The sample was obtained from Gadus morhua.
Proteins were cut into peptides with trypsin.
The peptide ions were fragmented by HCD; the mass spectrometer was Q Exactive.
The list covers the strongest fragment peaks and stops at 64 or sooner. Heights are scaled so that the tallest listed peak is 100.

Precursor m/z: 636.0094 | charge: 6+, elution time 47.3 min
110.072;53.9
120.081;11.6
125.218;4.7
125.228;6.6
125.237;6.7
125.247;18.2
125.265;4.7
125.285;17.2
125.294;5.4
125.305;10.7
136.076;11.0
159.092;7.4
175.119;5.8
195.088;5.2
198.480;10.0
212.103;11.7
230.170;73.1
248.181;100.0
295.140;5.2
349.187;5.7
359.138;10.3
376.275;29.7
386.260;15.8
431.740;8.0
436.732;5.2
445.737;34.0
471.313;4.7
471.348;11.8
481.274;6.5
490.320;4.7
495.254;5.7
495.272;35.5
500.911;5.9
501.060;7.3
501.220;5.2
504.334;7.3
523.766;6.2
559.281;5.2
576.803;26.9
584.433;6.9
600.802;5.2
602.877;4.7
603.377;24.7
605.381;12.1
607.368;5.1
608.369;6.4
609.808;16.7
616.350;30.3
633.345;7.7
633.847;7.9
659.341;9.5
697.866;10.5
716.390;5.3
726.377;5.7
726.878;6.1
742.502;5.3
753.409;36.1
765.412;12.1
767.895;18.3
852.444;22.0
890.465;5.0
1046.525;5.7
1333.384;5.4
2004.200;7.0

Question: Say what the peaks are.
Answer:
376.275	y1 +K[TMT6plex]
504.334	y2 +Q
605.381	y3 +T
765.412	y4 +C[Carbamidomethyl]
852.444	y5 +S
495.254	y6++ +H
1046.525	y7 +G
523.766	y7++
559.281	y8++ +A
609.808	y9++ +T
659.341	y10++ +V
616.350	b4
753.409	b5 +H
890.465	b6 +H
445.737	b6++
495.272	b7++ +V
576.803	b8++ +Y
633.345	b9++ +L
697.866	b10++ +E
726.377	b11++ +G
600.802	y9-H2O++
436.732	b6-H2O++
767.895	b12-H2O++
195.088	internal GH
212.103	internal PN
359.138	internal PNM[Oxidation]
471.348	internal LK[TMT6plex]
584.433	internal LLK[TMT6plex]
110.072	immonium H
136.076	immonium Y
230.170	tag ion
633.847	b9++ isotope
726.878	b11++ isotope

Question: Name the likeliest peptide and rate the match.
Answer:
  [TMT6plex]-ALSDHHVYLEGTLLK[TMT6plex]PNM[Oxidation]VTAGHSC[Carbamidomethyl]TQK[TMT6plex] | 99%

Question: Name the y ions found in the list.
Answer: y1, y2, y3, y4, y5, y6, y7, y8, y9 and y10.